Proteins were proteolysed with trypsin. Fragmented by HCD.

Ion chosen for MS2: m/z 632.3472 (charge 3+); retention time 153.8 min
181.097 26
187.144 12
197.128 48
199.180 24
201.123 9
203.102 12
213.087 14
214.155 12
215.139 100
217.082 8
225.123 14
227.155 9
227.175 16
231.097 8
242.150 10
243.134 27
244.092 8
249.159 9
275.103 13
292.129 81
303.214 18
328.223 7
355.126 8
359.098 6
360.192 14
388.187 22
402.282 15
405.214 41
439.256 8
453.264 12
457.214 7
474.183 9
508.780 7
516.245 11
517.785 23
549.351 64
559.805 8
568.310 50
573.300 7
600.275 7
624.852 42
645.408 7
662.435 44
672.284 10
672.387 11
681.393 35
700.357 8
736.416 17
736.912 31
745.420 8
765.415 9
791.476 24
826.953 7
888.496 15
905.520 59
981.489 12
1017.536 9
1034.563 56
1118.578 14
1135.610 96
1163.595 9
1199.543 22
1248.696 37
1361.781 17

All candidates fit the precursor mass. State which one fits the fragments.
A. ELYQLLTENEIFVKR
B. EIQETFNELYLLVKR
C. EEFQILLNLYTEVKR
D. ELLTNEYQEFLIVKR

Option A: ELYQLLTENEIFVKR. Match counts for b and y ions: 18 for A, 4 for B, 2 for C and 5 for D.

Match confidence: 99%
Assignments:
mz,ion
303.214,y2
402.282,y3
549.351,y4
662.435,y5
791.476,y6
905.520,y7
453.264,y7^2
1034.563,y8
517.785,y8^2
1135.610,y9
568.310,y9^2
1248.696,y10
624.852,y10^2
1361.781,y11
681.393,y11^2
745.420,y12^2
826.953,y13^2
243.134,b2
645.408,y5-NH3
888.496,y7-NH3
1017.536,y8-NH3
508.780,y8-H2O^2
1118.578,y9-NH3
672.387,y11-H2O^2
736.416,y12-H2O^2
736.912,y12-NH3^2
225.123,b2-H2O
388.187,b3-H2O
516.245,b4-H2O
215.139,a2
199.180,internal LL-CO
203.102,internal TE-CO
213.087,internal TE-H2O
214.155,internal QL-CO
227.175,internal LL
231.097,internal TE
242.150,internal QL
244.092,internal EN
292.129,internal YQ
328.223,internal LLT
405.214,internal LYQ
474.183,internal TENE